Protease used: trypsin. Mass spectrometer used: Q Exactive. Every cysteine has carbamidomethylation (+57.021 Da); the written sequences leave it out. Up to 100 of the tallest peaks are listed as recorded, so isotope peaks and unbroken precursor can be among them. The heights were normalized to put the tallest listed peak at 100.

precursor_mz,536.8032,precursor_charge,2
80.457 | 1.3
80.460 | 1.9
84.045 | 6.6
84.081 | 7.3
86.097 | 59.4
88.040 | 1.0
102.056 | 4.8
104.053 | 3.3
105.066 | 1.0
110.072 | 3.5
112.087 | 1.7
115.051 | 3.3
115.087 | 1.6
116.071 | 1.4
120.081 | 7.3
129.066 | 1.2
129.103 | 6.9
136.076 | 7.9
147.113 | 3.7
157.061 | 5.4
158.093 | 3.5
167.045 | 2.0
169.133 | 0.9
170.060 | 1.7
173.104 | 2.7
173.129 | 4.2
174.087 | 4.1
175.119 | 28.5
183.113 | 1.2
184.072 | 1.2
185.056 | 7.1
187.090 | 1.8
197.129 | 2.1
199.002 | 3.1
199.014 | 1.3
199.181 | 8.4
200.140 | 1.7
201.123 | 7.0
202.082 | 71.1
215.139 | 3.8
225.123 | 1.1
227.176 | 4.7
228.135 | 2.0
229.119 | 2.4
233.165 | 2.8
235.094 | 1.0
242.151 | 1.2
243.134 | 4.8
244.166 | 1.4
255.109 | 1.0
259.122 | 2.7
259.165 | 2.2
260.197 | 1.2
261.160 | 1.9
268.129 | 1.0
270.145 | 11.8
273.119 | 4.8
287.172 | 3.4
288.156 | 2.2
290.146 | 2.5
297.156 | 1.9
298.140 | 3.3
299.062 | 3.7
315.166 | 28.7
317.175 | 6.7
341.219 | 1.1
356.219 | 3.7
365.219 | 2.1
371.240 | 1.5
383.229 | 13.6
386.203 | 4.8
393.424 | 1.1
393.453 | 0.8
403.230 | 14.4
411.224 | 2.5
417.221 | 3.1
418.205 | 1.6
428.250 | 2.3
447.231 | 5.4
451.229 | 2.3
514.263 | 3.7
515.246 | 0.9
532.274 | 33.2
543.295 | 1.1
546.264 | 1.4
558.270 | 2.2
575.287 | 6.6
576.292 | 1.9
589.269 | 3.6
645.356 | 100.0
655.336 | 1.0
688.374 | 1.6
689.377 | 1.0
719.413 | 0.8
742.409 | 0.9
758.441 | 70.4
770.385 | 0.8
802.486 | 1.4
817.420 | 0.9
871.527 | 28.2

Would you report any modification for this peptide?
None to report.

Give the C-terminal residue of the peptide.
Arginine (R).

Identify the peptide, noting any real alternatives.
SNLLIELDR - 99%

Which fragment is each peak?
84.045 → imm(E-H2O)
86.097 → imm(L/I)
88.040 → imm(D)
102.056 → imm(E)
112.087 → imm(R-NH3)
158.093 → y1-NH3
174.087 → a2
175.119 → y1
184.072 → b2-H2O
185.056 → b2-NH3
199.181 → int. LL-CO
200.140 → int. NL-CO
201.123 → int. LD-CO
202.082 → b2
215.139 → int. IE-CO
225.123 → int. IE-H2O
227.176 → int. LL
228.135 → int. NL
229.119 → int. LD
243.134 → int. IE
273.119 → y2-NH3
287.172 → a3
290.146 → y2
297.156 → b3-H2O
298.140 → b3-NH3
315.166 → b3
341.219 → int. NLL
356.219 → int. LIE
386.203 → y3-NH3
403.230 → y3
411.224 → b4-NH3
428.250 → b4
514.263 → y4-H2O
515.246 → y4-NH3
532.274 → y4
645.356 → y5
758.441 → y6
871.527 → y7

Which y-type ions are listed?
y1, y2, y3, y4, y5, y6 and y7.

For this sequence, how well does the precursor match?
That is an error of -0.5 ppm, since the calculated m/z is 536.8035.

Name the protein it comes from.
Spermidine/putrescine import ATP-binding protein PotA (potA, A0AAF1DBD2, Treponema phagedenis), residues 172 to 180.

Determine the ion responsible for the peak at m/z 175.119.
The signal at m/z 175.119 is annotated y1: the last residue (R), charge 1+.